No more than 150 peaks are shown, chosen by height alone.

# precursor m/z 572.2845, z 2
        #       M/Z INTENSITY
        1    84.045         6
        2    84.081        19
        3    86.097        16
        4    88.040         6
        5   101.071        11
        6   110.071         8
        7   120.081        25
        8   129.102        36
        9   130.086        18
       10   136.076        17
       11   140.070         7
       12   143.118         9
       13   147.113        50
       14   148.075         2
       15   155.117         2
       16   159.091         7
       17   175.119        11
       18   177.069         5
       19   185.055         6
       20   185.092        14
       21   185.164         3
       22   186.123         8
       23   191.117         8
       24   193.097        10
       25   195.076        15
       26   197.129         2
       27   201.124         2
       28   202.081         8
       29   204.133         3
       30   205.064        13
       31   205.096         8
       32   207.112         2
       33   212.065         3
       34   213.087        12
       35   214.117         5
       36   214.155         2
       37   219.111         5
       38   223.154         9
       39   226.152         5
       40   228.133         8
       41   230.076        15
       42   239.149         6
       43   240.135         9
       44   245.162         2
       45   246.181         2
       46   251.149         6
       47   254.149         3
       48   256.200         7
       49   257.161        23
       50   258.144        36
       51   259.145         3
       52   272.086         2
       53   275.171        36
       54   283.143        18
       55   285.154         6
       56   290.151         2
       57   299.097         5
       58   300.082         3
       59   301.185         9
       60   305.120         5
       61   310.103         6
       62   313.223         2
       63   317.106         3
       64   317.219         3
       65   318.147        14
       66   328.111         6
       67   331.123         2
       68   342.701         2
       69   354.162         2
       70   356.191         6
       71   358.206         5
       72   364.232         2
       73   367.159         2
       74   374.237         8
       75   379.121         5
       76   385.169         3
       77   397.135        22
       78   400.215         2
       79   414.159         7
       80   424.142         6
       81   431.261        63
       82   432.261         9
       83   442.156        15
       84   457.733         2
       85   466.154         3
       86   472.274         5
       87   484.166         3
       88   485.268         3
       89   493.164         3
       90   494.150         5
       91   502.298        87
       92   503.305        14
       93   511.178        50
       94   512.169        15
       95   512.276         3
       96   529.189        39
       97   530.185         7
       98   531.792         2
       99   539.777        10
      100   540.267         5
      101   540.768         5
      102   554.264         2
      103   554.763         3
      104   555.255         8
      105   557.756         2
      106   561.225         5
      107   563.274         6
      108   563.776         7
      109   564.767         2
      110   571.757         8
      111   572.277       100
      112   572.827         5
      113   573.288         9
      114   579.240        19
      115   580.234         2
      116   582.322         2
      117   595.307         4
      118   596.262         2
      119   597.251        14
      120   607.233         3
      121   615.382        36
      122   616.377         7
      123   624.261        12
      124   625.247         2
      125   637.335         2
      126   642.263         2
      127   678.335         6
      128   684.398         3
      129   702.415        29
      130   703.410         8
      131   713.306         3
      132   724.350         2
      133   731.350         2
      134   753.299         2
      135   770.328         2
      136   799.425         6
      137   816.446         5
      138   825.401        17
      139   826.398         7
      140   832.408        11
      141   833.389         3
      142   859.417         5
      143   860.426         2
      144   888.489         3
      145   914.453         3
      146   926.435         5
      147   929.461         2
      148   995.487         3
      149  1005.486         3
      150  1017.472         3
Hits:
- [Gln->pyro-Glu]-QTDNSLAGVQK	99%
Mods: cyclisation to pyroglutamate on the N-terminus
Elemental formula: C47H78N14O19
Theoretical neutral mass: 1142.5568 Da
Error: -2.0 ppm
Backbone bonds with an ion: 9 of 10
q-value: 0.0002
From protein: Alpha-actinin, sarcomeric (PSYICH_LOCUS5733, A0A9P0CRR4)
Organism: Psylliodes chrysocephalus
Observed mass: 1142.554 Da
Residues the ladder does not order: Q1-T2
Annotation: 84.045 -> a1, 84.081 -> Imm-K-NH3, 86.097 -> Imm-L/I, 88.040 -> Imm-D, 101.071 -> Imm-Q, 129.102 -> y1-H2O, 130.086 -> y1-NH3, 147.113 -> y1, 185.092 -> a2, 195.076 -> b2-H2O, 201.124 -> int. SL, 202.081 -> int. NS, 213.087 -> b2, 228.133 -> int. VQ, 230.076 -> int. DN, 257.161 -> y2-H2O, 258.144 -> y2-NH3, 259.145 -> y2-NH3 iso1, 275.171 -> y2, 285.154 -> int. GVQ, 310.103 -> b3-H2O, 328.111 -> b3, 331.123 -> int. TDN, 342.701 -> y7-H2O^2+, 356.191 -> int. AGVQ, 374.237 -> y3, 400.215 -> y8-NH3^2+, 414.159 -> a4, 424.142 -> b4-H2O, 431.261 -> y4, 432.261 -> y4 iso1, 442.156 -> b4, 457.733 -> y9-NH3^2+, 485.268 -> y5-NH3, 502.298 -> y5, 503.305 -> y5 iso1, 511.178 -> b5-H2O, 529.189 -> b5, 563.776 -> precursor-NH3^2+, 615.382 -> y6, 624.261 -> b6-H2O, 625.247 -> b6-NH3, 684.398 -> y7-H2O, 702.415 -> y7, 713.306 -> b7, 753.299 -> b8-NH3, 770.328 -> b8, 799.425 -> y8-NH3, 914.453 -> y9-NH3
Looks chimeric with: M[Oxidation]GLTEYDAVK (2+), giving 205.064 -> b2, 246.181 -> y2, 317.219 -> y3, 318.147 -> b3, 595.307 -> y5, 724.350 -> y6, 825.401 -> y7

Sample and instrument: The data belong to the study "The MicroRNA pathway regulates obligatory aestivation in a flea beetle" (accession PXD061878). The material is from Psylliodes chrysocephalus. Sample conditions: material: whole body, adult females (pool of 4). Protease for the digest: trypsin. The mass spectrometer used was Q Exactive, with HCD as the fragmentation method.